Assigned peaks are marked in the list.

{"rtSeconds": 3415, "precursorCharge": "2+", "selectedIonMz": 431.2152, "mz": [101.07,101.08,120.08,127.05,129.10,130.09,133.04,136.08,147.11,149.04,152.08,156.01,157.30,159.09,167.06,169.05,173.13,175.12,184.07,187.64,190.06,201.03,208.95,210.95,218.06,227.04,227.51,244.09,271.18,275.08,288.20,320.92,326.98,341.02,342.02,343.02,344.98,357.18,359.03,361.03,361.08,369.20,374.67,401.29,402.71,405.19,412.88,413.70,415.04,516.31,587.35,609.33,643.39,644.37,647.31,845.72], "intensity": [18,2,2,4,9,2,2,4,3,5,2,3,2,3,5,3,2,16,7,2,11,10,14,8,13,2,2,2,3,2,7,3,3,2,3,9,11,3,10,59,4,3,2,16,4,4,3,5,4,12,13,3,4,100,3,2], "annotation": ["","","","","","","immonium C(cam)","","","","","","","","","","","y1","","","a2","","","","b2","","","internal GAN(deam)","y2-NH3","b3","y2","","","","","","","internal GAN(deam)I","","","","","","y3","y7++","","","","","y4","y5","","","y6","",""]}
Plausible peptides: {"GC(cam)GAN(deam)ILR": 0.99}
Mods: carbamidomethylation on C2 and deamidation on N5
Chemical formula: C34H60N12O12S
Bonds covered: 7 of 7
Stretches of unproven order: none

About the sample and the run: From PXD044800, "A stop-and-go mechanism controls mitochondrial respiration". The sample derives from Saccharomyces cerevisiae. The sample: material: mitochondria. Peptides were generated by digestion with trypsin. Acquisition was done on Orbitrap Exploris 480.